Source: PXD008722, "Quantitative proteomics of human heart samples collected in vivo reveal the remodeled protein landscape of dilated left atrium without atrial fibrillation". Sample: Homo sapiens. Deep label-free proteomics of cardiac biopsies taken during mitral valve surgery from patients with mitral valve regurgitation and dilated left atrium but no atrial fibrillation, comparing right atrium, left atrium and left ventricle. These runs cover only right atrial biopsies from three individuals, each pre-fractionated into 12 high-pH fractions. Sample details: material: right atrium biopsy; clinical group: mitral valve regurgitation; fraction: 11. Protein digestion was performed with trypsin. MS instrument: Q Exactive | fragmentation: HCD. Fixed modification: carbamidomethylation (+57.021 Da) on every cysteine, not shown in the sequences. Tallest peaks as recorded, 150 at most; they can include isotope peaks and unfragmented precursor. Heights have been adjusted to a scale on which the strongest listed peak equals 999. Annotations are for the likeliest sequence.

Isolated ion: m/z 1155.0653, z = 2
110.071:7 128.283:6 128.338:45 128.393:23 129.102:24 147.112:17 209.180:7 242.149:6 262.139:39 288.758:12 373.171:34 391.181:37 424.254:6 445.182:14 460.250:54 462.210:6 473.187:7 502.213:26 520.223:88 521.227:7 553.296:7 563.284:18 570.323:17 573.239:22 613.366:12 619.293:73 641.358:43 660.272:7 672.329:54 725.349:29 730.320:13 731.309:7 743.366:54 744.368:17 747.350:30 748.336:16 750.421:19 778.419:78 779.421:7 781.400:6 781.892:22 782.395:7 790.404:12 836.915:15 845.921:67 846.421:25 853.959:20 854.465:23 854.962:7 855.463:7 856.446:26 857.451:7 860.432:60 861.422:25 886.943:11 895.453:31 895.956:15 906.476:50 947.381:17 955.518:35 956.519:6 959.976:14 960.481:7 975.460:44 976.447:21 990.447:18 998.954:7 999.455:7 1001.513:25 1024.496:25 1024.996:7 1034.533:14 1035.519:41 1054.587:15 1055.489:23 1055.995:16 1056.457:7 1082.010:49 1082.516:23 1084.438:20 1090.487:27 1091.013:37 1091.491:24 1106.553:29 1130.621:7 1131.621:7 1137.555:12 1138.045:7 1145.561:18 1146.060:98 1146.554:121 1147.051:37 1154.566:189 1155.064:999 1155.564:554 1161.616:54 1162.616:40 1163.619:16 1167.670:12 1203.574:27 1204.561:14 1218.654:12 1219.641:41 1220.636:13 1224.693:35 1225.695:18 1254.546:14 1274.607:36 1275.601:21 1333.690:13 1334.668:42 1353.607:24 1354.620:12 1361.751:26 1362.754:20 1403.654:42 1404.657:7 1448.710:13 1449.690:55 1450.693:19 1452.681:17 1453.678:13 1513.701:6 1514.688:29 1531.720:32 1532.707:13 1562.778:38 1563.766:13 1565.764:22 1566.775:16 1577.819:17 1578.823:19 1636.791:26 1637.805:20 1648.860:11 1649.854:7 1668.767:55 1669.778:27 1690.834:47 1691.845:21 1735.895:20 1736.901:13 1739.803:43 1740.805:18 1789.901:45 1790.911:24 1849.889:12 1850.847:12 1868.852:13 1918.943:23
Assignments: 110.07 is immonium H | 129.10 is y1-H2O | 147.11 is y1 | 242.15 is int(LQ) | 262.14 is y2 | 373.17 is y3-H2O | 391.18 is y3 | 424.25 is b4-NH3 | 473.19 is int(VEED) | 502.21 is y4-H2O | 520.22 is y4 | 521.23 is y4 M+1 | 553.30 is b5-NH3 | 570.32 is b5 | 613.37 is a6 | 619.29 is y5 | 641.36 is b6 | 725.35 is b13++ | 730.32 is y6-NH3 | 747.35 is y6 | 750.42 is a7 | 778.42 is b7 | 779.42 is b7 M+1 | 781.89 is b14++ | 782.40 is b14++ M+1 | 836.92 is b15-H2O++ | 845.92 is b15++ | 846.42 is b15++ M+1 | 860.43 is y7 | 886.94 is b16-NH3++ | 895.45 is b16++ | 895.96 is b16++ M+1 | 906.48 is b8 | 959.98 is b17++ | 960.48 is b17++ M+1 | 975.46 is y8 | 990.45 is y17-NH3++ | 998.95 is y17++ | 999.46 is y17++ M+1 | 1024.50 is b18++ | 1025.00 is b18++ M+1 | 1035.52 is b9 | 1055.49 is y18++ | 1056.00 is y18++ M+1 | 1082.01 is b19++ | 1082.52 is b19++ M+1 | 1090.49 is y9 | 1091.01 is y19++ | 1091.49 is y9 M+1 | 1106.55 is b10 | 1146.06 is precursor-H2O++ | 1146.55 is precursor-H2O++ M+1 | 1147.05 is precursor-H2O++ M+2 | 1155.06 is precursor++ | 1155.56 is precursor++ M+1 | 1203.57 is y10 | 1219.64 is b11 | 1220.64 is b11 M+1 | 1274.61 is y11 | 1275.60 is y11 M+1 | 1334.67 is b12 | 1403.65 is y12 | 1404.66 is y12 M+1 | 1449.69 is b13 | 1450.69 is b13 M+1 | 1513.70 is y13-H2O | 1514.69 is y13-NH3 | 1531.72 is y13 | 1562.78 is b14 | 1668.77 is y14 | 1669.78 is y14 M+1 | 1690.83 is b15 | 1691.85 is b15 M+1 | 1739.80 is y15 | 1740.81 is y15 M+1 | 1789.90 is b16 | 1790.91 is b16 M+1 | 1850.85 is y16-H2O | 1868.85 is y16 | 1918.94 is b17
Likeliest peptide: KALQEAHQQ[+0.9840]ALDDLQVEEDK (99%)
Elemental formula: C97H157N27O38 | Calculated monoisotopic mass: 2308.1183 Da | Mass error: -1.0 ppm | Intensity explained: 73% | Bond coverage: 19 of 19 | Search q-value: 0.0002 | Protein match: Myosin-6 (MYH6, P13533) | Location: 999-1018 | Neutral mass: 2308.116 Da | Order not fixed by the main ion series: none